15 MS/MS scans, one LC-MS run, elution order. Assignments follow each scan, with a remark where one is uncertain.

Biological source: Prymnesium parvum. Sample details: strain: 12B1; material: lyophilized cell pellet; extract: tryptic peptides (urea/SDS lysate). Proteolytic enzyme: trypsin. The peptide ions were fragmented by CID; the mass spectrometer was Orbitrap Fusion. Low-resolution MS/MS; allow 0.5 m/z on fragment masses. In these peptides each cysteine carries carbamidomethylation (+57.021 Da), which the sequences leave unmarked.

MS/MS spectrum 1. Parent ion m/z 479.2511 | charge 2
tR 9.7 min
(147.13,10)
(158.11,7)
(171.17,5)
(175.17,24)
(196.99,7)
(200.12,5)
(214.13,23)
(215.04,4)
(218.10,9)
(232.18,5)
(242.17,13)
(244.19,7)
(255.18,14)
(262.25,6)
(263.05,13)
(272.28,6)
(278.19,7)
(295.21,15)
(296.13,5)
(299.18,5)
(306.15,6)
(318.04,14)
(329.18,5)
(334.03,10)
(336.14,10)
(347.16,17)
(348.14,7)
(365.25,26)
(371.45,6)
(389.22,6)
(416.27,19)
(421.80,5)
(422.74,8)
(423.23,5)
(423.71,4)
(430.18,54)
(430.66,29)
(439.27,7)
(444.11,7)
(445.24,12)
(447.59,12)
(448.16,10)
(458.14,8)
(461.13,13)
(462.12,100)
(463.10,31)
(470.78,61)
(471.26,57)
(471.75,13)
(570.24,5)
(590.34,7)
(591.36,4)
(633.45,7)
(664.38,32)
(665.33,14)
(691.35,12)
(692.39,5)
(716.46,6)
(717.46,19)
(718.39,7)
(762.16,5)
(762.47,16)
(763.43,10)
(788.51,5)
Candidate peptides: unassigned

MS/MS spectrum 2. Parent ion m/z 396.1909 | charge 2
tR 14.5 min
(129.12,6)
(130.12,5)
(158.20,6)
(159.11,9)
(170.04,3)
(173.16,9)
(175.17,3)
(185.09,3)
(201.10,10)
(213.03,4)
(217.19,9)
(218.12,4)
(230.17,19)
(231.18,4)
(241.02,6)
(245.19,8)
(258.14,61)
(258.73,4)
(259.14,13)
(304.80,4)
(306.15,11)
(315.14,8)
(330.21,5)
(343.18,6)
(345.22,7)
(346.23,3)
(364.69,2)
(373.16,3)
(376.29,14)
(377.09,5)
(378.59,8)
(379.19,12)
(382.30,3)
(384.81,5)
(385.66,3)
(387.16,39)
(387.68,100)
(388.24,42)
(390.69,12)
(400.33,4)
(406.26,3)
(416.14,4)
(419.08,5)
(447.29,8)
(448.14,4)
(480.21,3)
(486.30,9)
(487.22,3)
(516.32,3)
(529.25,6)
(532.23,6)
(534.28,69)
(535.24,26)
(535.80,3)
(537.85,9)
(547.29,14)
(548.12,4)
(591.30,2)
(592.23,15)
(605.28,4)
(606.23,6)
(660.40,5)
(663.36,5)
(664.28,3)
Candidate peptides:
#1 WASAGSGR (leaning)
Peaks accounted for:
- y1, 175.17
- y4, 376.29
- y5, 447.29
- y6, 534.28
- y7, 605.28
- b2, 258.14
- b3, 345.22
- b4, 416.14
- y6-H2O, 516.32
- a2, 230.17
- prec-H2O²⁺, 387.16
- y6 isotope, 535.24

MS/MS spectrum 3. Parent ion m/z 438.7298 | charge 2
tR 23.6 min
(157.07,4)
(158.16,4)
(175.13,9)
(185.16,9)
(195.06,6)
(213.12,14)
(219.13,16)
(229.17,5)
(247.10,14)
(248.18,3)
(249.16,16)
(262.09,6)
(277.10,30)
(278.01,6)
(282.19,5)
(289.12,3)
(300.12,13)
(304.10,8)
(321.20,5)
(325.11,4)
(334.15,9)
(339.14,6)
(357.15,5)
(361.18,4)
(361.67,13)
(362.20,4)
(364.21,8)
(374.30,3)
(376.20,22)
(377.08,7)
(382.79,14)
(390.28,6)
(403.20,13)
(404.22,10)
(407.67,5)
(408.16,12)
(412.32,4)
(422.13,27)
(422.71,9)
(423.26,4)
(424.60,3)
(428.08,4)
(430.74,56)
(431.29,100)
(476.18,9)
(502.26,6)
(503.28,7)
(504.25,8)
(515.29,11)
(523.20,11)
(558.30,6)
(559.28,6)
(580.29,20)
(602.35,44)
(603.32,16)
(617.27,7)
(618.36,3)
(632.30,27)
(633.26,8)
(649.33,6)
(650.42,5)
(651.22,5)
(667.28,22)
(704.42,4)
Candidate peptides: unidentified

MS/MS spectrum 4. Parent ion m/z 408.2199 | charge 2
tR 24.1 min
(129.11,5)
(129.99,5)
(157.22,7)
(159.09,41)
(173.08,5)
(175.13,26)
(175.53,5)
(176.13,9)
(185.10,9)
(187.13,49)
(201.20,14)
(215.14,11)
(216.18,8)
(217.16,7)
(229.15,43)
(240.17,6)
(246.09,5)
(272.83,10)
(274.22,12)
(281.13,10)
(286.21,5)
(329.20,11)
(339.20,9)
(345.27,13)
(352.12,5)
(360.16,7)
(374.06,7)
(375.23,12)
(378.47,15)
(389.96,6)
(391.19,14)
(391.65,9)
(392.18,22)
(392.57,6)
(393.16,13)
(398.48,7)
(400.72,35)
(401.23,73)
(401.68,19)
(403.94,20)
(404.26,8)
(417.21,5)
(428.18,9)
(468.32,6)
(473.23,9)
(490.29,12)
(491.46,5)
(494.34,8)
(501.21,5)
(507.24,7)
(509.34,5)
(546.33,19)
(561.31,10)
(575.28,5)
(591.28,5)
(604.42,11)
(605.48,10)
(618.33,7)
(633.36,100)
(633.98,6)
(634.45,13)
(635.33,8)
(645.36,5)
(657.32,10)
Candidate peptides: unassigned

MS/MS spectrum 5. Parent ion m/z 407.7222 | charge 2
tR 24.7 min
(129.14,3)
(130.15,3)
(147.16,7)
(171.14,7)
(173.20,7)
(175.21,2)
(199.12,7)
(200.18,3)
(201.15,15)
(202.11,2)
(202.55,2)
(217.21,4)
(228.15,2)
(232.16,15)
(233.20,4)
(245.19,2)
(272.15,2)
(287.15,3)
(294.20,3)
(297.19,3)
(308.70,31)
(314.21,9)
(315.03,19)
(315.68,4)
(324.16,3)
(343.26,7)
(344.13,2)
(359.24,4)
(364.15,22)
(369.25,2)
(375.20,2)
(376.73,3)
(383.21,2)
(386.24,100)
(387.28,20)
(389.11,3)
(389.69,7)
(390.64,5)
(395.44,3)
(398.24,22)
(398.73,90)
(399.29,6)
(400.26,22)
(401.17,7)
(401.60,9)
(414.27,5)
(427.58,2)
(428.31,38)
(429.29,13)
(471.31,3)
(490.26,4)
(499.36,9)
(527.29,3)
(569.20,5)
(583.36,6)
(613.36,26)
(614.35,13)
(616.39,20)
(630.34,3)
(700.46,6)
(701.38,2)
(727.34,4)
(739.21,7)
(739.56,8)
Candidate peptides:
#1 (ac)-SSALPAAR (leaning)
Peaks accounted for:
- y1, 175.21
- y4, 414.27
- y5, 527.29
- b2, 217.21
- b6, 569.20
- y2-H2O, 228.15
- b2-H2O, 199.12
- b4-H2O, 383.21
- prec-H2O²⁺, 398.73

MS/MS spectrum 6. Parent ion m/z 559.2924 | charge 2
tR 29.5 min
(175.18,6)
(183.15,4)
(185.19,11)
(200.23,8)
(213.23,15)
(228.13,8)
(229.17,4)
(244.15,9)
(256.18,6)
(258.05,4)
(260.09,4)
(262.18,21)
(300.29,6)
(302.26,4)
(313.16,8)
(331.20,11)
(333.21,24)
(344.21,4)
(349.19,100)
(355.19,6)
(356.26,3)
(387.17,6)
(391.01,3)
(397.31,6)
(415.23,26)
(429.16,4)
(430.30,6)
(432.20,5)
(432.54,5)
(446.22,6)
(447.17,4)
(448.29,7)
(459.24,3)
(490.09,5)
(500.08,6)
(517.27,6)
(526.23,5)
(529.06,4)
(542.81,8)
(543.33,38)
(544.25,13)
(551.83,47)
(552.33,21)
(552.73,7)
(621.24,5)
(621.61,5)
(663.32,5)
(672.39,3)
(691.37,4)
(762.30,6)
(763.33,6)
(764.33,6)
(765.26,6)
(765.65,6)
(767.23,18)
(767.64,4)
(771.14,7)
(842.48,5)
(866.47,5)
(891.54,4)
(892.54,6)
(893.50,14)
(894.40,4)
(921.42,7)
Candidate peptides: no confident match

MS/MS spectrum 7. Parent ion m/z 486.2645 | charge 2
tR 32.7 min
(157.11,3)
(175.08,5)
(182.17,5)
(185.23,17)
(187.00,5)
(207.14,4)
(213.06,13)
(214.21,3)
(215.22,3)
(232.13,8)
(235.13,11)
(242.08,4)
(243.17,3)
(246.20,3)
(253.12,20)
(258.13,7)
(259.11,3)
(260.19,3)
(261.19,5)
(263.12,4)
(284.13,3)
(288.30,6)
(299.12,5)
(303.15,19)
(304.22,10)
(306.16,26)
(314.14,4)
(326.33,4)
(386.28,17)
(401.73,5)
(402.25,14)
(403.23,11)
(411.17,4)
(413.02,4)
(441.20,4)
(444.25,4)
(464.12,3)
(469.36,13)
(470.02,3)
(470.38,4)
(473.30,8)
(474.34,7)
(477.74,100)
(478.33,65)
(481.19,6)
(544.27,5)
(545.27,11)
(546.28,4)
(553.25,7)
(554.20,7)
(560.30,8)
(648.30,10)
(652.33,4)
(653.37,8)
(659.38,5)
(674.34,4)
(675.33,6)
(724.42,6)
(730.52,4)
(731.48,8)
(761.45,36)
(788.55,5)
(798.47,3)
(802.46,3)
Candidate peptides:
#1 QLGEAAVAGR (confident)
Precursor error: -5.3 ppm; Cleavages seen: 8 of 9; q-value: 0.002; Species: Prymnesium parvum
Peaks accounted for:
- y1, 175.08
- y2, 232.13
- y3, 303.15
- y4, 402.25
- y5, 473.30
- y6, 544.27
- y8, 730.52
- b2, 242.08
- b3, 299.12
- y1-H2O, 157.11
- b4-NH3, 411.17
- b5-H2O, 481.19
- b6-NH3, 553.25
- b7-NH3, 652.33
- prec-H2O²⁺, 477.74

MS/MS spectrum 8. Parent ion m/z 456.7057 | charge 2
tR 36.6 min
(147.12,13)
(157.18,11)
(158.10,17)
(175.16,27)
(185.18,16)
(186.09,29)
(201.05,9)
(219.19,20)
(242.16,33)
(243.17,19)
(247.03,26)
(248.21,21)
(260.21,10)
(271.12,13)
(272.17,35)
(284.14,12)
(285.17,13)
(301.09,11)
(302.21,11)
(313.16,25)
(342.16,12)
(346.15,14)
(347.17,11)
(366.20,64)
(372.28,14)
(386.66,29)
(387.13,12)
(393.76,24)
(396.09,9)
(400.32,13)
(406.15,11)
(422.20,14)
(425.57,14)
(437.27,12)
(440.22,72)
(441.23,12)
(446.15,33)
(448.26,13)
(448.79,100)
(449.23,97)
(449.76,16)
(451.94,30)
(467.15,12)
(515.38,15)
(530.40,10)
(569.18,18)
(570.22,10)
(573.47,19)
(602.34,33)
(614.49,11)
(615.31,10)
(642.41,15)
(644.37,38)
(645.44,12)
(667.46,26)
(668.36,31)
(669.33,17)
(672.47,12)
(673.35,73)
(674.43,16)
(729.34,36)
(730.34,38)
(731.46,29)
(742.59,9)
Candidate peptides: unassigned

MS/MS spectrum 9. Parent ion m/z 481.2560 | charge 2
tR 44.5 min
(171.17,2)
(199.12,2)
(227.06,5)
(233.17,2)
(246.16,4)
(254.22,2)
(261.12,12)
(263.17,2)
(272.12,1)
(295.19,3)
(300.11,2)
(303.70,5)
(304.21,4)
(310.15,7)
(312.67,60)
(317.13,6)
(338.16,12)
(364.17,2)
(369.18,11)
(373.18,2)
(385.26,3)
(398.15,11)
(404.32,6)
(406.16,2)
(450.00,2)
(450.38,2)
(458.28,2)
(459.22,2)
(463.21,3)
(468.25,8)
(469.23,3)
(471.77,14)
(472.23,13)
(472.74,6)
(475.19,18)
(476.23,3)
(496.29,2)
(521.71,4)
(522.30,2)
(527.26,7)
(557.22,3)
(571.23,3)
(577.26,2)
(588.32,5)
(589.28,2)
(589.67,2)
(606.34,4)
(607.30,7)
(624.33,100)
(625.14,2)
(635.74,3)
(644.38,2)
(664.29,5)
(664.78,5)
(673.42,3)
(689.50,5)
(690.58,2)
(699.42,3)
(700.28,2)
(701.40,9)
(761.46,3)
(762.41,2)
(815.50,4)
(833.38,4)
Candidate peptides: unknown

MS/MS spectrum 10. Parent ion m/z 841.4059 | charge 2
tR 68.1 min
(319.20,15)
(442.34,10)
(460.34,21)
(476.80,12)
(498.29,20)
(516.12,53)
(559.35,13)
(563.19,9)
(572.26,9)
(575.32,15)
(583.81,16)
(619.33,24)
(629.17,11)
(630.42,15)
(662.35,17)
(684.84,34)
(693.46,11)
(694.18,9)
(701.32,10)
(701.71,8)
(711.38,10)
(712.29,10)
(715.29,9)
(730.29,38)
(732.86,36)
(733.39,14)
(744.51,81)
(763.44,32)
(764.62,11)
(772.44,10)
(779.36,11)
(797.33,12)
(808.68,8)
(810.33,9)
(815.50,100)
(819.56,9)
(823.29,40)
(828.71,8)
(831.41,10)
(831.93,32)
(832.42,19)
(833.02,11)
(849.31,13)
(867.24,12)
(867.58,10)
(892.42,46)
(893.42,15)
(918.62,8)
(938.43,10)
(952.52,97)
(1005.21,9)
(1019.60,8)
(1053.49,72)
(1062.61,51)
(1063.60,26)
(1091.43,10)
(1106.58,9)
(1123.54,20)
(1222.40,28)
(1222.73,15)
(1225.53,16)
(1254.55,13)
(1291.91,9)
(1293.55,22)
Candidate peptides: unknown

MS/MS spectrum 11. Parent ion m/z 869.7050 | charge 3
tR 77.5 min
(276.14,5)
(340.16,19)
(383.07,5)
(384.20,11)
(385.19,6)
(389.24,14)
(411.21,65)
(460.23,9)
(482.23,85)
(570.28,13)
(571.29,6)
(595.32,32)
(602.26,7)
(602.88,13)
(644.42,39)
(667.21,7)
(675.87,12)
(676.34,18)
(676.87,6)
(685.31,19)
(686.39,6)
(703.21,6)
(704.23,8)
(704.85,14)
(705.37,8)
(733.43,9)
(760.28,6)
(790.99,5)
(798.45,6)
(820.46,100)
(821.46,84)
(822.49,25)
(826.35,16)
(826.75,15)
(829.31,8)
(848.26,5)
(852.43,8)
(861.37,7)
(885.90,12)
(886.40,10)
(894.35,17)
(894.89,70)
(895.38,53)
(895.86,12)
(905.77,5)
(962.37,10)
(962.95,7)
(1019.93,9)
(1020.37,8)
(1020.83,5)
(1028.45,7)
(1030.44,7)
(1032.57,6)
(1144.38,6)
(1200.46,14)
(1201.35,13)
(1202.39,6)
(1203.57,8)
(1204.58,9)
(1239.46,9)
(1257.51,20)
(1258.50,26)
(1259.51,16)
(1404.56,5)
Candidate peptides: no confident match

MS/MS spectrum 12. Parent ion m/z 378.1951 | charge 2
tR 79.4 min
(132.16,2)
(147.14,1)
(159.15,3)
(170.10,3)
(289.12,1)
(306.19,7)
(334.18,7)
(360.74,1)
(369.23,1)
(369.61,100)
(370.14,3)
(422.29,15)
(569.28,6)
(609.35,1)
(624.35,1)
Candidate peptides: no peptide assigned

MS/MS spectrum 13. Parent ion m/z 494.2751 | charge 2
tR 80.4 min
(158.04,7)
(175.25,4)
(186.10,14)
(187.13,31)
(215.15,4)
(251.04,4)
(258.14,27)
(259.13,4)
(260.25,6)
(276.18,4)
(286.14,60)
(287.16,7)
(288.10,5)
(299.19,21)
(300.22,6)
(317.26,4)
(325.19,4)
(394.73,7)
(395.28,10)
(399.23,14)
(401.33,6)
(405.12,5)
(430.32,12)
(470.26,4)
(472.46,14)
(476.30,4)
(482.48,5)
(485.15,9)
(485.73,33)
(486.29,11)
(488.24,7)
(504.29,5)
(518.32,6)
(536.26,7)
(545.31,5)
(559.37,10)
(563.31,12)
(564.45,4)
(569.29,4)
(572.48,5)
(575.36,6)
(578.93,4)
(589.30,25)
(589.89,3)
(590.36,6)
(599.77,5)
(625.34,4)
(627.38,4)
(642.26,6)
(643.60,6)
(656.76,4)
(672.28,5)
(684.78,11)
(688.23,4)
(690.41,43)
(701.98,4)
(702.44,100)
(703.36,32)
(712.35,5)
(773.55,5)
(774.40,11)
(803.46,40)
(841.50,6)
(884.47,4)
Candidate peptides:
#1 VWLALEEK (fairly confident)
Precursor error: -8.1 ppm; Cleavages seen: 6 of 7; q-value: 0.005; Species: Prymnesium parvum
Peaks accounted for:
- y2, 276.18
- y3, 405.12
- y4, 518.32
- y5, 589.30
- y6, 702.44
- b2, 286.14
- b3, 399.23
- b4, 470.26
- b6, 712.35
- b7, 841.50
- a2 or y2-H2O, 258.14
- prec-H2O²⁺, 485.73
- y6 isotope, 703.36

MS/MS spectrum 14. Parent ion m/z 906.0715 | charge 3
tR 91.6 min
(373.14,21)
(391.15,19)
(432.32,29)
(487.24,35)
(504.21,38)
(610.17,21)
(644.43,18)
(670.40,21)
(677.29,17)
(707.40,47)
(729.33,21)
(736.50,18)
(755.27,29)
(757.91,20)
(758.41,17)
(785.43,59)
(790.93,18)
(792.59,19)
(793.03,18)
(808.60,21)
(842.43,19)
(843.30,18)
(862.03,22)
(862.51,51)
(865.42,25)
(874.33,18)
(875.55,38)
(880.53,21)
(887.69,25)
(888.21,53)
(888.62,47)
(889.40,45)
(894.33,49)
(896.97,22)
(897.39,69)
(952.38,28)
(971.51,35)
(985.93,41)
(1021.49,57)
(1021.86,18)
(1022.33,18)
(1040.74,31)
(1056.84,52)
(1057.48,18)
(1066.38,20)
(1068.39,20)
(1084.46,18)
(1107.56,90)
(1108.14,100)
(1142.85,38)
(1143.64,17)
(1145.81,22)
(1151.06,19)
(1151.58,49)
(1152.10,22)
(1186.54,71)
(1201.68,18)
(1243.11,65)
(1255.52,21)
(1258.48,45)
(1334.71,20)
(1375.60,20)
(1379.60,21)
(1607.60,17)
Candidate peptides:
#1 ACLSATAANDGLGTPGCFDFAHAYTK (fairly confident)
Precursor error: -4.8 ppm; Cleavages seen: 11 of 25; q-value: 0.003; Species: Prymnesium parvum
Peaks accounted for:
- y8, 952.38
- y12²⁺, 707.40
- y13²⁺, 757.91
- y18²⁺, 985.93
- y19²⁺, 1021.49
- y20²⁺, 1056.84
- y21²⁺, 1107.56
- y22²⁺, 1142.85
- y23²⁺, 1186.54
- y24²⁺, 1243.11
- b4, 432.32
- b16²⁺, 729.33
- b9-H2O, 842.43
- b21-H2O²⁺, 1040.74

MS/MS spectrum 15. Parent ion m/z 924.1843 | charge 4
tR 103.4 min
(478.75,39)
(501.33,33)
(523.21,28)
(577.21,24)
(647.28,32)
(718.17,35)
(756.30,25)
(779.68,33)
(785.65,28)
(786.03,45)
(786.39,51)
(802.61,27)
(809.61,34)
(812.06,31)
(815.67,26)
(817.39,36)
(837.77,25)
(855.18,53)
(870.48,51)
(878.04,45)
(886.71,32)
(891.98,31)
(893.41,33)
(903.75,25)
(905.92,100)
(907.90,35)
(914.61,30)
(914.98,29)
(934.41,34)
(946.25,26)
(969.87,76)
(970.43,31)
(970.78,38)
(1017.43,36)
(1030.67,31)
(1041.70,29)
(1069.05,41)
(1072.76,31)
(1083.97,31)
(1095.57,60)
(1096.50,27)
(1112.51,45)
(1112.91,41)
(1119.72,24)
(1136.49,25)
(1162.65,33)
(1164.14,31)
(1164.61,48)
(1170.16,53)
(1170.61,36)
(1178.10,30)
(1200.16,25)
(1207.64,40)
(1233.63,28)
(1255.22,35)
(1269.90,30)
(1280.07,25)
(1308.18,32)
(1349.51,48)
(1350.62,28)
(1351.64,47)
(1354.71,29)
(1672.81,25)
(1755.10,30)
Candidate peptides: no peptide assigned